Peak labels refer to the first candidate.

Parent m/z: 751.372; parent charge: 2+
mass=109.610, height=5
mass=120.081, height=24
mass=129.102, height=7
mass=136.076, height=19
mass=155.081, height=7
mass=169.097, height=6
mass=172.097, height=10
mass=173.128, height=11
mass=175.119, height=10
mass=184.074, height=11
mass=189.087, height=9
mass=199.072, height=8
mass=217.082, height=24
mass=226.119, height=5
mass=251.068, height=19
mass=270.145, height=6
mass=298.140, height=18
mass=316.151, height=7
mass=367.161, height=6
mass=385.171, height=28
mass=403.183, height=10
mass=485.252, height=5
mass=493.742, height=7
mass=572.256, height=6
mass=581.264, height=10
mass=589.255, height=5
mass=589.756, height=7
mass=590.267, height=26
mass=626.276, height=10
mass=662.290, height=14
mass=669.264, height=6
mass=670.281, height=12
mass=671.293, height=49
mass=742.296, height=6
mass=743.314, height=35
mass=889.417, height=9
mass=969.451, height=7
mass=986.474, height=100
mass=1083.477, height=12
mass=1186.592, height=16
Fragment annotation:
* 175.119 = y1
* 485.252 = y3
* 889.417 = y7
* 986.474 = y8
* 493.742 = y8^2+
* 1186.592 = y10
* 217.082 = b2
* 316.151 = b3
* 403.183 = b4
* 969.451 = y8-NH3
* 199.072 = b2-H2O
* 298.140 = b3-H2O
* 385.171 = b4-H2O
* 189.087 = a2
* 155.081 = internal PG
* 120.081 = imm(F)
* 136.076 = imm(Y)
Sequences that fit:
1) DTVSLPGFAEYFR, probability 0.99
PTMs: none
Elemental formula: C70H100N16O21
Matched intensity: 52%
Bonds covered: 7 of 12
Protein's organism: Chlorella vulgaris
Stretches of unproven order: D1-T2, G7-E10, Y11-F12

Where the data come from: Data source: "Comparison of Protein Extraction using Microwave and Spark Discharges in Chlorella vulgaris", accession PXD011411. The sample derives from Chlorella vulgaris. The sample: material: whole cells; treatment: spark discharge; extract: pellet; time: directly processed. Peptides were generated by digestion with trypsin. Spectra were acquired by HCD fragmentation; the instrument was Q Exactive.